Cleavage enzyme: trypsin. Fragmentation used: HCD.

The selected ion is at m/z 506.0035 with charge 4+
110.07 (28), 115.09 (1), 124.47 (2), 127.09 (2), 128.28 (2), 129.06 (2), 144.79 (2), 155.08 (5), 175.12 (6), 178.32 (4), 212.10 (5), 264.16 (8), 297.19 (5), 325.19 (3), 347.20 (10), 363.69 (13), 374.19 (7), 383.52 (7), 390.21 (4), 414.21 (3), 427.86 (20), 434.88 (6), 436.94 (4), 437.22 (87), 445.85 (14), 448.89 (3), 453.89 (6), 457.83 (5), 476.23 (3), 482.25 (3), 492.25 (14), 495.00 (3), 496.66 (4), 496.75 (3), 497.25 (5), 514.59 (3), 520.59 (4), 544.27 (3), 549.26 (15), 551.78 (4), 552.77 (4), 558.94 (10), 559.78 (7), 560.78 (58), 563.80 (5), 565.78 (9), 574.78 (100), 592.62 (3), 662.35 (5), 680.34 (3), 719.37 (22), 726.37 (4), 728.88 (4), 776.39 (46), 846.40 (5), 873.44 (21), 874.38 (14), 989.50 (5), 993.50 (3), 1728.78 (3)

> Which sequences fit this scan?
RNRPSDTPSHPGGLSDTAR
Confidence: 99%
Alternatives: none

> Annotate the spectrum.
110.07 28 imm H
115.09 1 ?
124.47 2 ?
127.09 2 int PG-CO
128.28 2 ?
129.06 2 ?
144.79 2 ?
155.08 5 int PG
175.12 6 y1
178.32 4 ?
212.10 5 int PGG
264.16 8 ?
297.19 5 ?
325.19 3 int PGGL
347.20 10 y3
363.69 13 b6 2+
374.19 7 ?
383.52 7 b10 3+
390.21 4 ?
414.21 3 b7 2+
427.86 20 ?
434.88 6 b12 3+
436.94 4 ?
437.22 87 y9 2+
445.85 14 ?
448.89 3 ?
453.89 6 b13 3+
457.83 5 ?
476.23 3 ?
482.25 3 ?
492.25 14 ?
495.00 3 ?
496.66 4 ?
496.75 3 y10-H2O 2+
497.25 5 b9-H2O 2+
514.59 3 ?
520.59 4 b15 3+
544.27 3 ?
549.26 15 y5
551.78 4 ?
552.77 4 ?
558.94 10 b16 3+
559.78 7 ?
560.78 58 ?
563.80 5 ?
565.78 9 b10-H2O 2+
574.78 100 b10 2+
592.62 3 b17 3+
662.35 5 y6
680.34 3 ?
719.37 22 y7
726.37 4 b6
728.88 4 ?
776.39 46 y8
846.40 5 ?
873.44 21 y9
874.38 14 ?
989.50 5 ?
993.50 3 b9-H2O
1728.78 3 ?

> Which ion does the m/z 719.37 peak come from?
The annotation at m/z 719.37 is y7, which stands for the last 7 residues (GLSDTAR), charge 1+.